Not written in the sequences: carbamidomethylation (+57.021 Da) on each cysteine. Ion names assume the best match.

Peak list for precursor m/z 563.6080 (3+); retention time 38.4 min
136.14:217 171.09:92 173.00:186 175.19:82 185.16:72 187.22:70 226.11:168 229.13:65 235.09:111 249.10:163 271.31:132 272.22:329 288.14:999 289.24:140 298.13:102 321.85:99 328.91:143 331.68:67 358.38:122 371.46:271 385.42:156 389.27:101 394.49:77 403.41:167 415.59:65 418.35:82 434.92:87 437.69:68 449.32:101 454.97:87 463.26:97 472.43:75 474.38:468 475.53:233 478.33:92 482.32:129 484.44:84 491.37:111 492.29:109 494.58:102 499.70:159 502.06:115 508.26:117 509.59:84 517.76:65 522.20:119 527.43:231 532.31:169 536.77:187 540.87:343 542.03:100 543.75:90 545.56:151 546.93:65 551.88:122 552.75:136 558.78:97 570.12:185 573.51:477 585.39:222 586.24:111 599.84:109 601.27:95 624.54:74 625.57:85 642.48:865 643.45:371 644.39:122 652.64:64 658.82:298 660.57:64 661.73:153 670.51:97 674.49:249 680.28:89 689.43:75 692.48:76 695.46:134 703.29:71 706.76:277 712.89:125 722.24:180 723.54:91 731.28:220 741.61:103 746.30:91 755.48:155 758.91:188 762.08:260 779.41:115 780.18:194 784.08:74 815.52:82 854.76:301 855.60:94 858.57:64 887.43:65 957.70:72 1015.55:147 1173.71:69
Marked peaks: y1 = 175.19, y2 = 288.14, y3 = 403.41, y4 = 474.38, y5 = 573.51, y6 = 674.49, y13++ = 731.28, b2 = 229.13, b3 = 358.38, b7++ = 415.59, b9 = 1015.55, b9++ = 508.26, b10++ = 558.78, y2-NH3 = 271.31, b13-H2O++ = 692.48
Candidates, best first:
- LDEREEGGETVADLR (confident, 99%)
Modified residues: none
Elemental formula: C68H113N21O29
Theoretical neutral mass: 1687.8013 Da
Error: +0.5 ppm
Explained intensity: 22%
Protein: 3-phosphoshikimate 1-carboxyvinyltransferase (aroA, B7KZL6)
Protein positions: 295-309

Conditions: Sample origin: Methylorubrum extorquens PA1. The sample: strain: PA1; material: bacterial cells. Proteins were cut into peptides with trypsin. Instrument: Orbitrap Fusion (fragmentation by HCD). Fragments were measured at unit resolution, so match them within 0.5 m/z.